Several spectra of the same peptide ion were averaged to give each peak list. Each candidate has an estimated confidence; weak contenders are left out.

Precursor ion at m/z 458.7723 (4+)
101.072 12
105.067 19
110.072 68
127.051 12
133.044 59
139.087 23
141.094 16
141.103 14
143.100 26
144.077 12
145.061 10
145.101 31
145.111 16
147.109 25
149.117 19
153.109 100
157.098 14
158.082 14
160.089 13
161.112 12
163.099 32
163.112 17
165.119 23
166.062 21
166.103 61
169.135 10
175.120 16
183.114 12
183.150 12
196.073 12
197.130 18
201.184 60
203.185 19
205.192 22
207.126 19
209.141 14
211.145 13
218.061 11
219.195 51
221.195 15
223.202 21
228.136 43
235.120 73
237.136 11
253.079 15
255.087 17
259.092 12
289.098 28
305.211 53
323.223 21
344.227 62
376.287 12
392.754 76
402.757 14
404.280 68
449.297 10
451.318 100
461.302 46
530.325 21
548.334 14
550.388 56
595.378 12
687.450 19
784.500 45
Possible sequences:
1. (itraq8)-VGSC(cam)GAVLPHVK(itraq8) (confidence 99%)
Modifications: an iTRAQ 8-plex tag on the N-terminus, carbamidomethylation on C4 and an iTRAQ 8-plex tag on K12
Monoisotopic mass: 1831.0599 Da
Bond coverage: 8 of 11
Protein's organism: Escherichia coli
Fragment assignments:
y1 +K(itraq8)	451.318
y2 +V	550.388
y3 +H	687.450
y3++	344.227
y4 +P	784.500
y4++	392.754
y5++ +L	449.297
b1 +(itraq8)-V	404.280
b2 +G	461.302
b3 +S	548.334
b3-H2O	530.325
a1	376.287
internal-GAV	228.136
internal-C(cam)GA	289.098
immonium H	110.072
immonium C(cam)	133.044
tag ion	305.211

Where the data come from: The biological source of the sample is Escherichia coli. The fragments were produced by HCD.